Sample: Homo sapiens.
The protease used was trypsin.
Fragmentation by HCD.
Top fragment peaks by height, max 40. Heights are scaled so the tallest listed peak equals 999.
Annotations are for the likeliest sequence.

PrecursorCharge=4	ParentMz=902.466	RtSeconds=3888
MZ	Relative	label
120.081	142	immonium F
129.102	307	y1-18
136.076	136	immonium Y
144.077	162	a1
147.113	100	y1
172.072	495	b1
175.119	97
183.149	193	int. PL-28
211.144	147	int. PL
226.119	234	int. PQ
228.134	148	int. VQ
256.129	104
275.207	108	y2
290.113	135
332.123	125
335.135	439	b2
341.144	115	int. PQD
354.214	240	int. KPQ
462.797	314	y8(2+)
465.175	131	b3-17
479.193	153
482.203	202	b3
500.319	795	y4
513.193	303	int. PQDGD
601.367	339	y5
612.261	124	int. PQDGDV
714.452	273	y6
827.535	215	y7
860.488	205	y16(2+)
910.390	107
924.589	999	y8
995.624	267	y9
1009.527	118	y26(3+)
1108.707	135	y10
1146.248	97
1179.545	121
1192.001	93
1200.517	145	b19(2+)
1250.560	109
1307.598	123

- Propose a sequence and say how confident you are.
  (carb)-QYFVQWC(cam)ADRNFTKPQDGDVIAPLITPQKK - 99%